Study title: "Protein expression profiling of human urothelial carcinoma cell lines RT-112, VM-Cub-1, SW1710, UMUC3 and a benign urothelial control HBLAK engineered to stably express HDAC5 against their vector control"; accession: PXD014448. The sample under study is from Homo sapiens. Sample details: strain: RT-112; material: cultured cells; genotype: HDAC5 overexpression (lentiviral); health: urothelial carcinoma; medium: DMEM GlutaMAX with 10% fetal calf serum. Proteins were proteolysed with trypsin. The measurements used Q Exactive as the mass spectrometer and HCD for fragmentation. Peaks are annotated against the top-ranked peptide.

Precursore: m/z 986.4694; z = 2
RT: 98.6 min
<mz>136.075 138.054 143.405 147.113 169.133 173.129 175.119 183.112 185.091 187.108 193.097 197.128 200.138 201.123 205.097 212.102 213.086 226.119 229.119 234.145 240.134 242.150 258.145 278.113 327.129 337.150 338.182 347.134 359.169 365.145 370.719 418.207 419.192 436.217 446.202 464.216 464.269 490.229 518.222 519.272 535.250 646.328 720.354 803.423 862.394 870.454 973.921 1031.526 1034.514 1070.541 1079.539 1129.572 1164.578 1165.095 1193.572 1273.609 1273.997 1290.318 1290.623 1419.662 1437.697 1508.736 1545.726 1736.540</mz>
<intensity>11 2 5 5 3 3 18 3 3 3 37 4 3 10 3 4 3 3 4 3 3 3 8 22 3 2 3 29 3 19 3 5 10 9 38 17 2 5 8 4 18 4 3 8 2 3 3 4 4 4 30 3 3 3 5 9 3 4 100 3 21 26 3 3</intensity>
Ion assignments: 175.12 -> y1 +R, 519.27 -> y4 +AC(+57.02)L, 803.42 -> y7 +QGV, 1079.54 -> y9 +FE, 1193.57 -> y10 +N, 1290.62 -> y11 +P, 1437.70 -> y12 +F, 1508.74 -> y13 +A, 278.11 -> b2 +(+57.02)-YG, 365.15 -> b3 +S, 464.22 -> b4 +V, 535.25 -> b5 +A, 1273.61 -> y11-NH3, 1419.66 -> y12-H2O, 347.13 -> b3-H2O, 446.20 -> b4-H2O, 193.10 -> a1, 337.15 -> a3, 436.22 -> a4, 187.11 -> internal-SV, 212.10 -> internal-PN, 240.13 -> internal-SVA-H2O, 258.15 -> internal-SVA, 136.08 -> Y immonium
Ranking: {"(+57.02)-YGSVAFPNFEQGVAC(+57.02)LR": "75%"}
Precursor neutral mass: 1970.924 Da